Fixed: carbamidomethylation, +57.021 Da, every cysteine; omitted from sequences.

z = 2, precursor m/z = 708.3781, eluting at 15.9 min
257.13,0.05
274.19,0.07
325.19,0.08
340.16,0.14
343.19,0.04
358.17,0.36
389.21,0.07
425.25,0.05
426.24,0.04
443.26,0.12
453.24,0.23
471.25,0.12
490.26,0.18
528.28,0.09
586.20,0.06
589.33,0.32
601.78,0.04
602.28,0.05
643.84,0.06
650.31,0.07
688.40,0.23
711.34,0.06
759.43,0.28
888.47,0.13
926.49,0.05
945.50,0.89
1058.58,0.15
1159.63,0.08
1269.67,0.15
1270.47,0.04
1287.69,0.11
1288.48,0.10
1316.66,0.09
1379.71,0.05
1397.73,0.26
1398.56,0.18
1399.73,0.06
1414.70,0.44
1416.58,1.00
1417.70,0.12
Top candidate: GAQTIGEAVVTDVR
How sure: 99%
Runners-up: nothing close
Formula: C59H102N18O22
Error: +0.0 ppm
Intensity explained: 57%
Bond coverage: 11 of 13
Taxon: Akkermansia muciniphila
Precursor neutral mass: 1414.742 Da
Interpreted peaks: y9 at 945.50 | b4 at 358.17 | y5 at 589.33 | y7 at 759.43 | b5-H2O at 453.24 | y6 at 688.40 | y4 at 490.26 | y12-H2O at 1269.67 | y10 at 1058.58 | b4-H2O at 340.16 | y8 at 888.47 | a5 at 443.26 | b5 at 471.25 | y12 at 1287.69 | b6 at 528.28 | y11 at 1159.63 | y2 at 274.19 | y3 at 389.21 | b10 at 926.49 | b3 at 257.13

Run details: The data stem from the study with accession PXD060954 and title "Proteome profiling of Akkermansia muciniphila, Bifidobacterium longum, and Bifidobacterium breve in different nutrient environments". The sample under study is from Akkermansia muciniphila ATCC BAA-835. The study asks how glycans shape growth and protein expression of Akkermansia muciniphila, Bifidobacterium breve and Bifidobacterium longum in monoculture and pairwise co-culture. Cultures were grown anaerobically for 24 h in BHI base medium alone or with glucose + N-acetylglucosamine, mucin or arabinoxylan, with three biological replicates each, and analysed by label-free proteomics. Sample conditions: strain: ATCC BAA-835; treatment: monoculture; medium: BHI base medium; material: cell pellet; time: 24 h. Cleavage enzyme: trypsin. The data come from timsTOF Pro.